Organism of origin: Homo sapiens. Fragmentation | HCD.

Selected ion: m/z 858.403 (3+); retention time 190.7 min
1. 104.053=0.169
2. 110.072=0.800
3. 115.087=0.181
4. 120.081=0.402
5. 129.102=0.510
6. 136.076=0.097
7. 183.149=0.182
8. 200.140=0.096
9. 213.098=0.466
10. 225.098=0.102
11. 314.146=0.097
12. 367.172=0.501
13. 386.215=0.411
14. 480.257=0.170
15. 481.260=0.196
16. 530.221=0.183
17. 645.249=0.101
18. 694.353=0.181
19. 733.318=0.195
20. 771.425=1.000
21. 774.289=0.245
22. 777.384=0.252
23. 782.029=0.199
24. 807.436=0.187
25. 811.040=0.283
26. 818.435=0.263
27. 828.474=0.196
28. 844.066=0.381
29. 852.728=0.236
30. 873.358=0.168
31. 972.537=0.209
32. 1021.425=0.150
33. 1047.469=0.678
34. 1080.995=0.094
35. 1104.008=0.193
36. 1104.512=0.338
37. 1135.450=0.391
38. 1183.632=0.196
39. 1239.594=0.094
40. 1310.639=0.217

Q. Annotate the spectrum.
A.
| m/z | ion |
|---|---|
| 213.098 | y2+ |
| 314.146 | y3+ |
| 530.221 | y5+ |
| 645.249 | y6+ |
| 774.289 | y7+ |
| 873.358 | y8+ |
| 1135.450 | y10+ |
| 733.318 | y13++ |
| 1047.469 | y19++ |
| 1104.008 | y20++ |
| 782.029 | y21+++ |
| 811.040 | y22+++ |
| 367.172 | b3+ |
| 480.257 | b4+ |
| 694.353 | b6+ |
| 807.436 | b7+ |
| 1239.594 | b11+ |
| 1310.639 | b12+ |
| 777.384 | b14++ |
| 481.260 | b9-H2O++ |
| 115.087 | a1+ |
| 852.728 | prec-NH3+++ |
| 200.140 | internal-AK |
| 225.098 | internal-SH |
| 104.053 | imm M |
| 110.072 | imm H |
| 120.081 | imm F |
| 1104.512 | y20++ M+1 |

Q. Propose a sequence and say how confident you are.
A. [Carbamyl]-VSHIDVITAEMAKDFVEDDTTHG
Chance of being right: 99%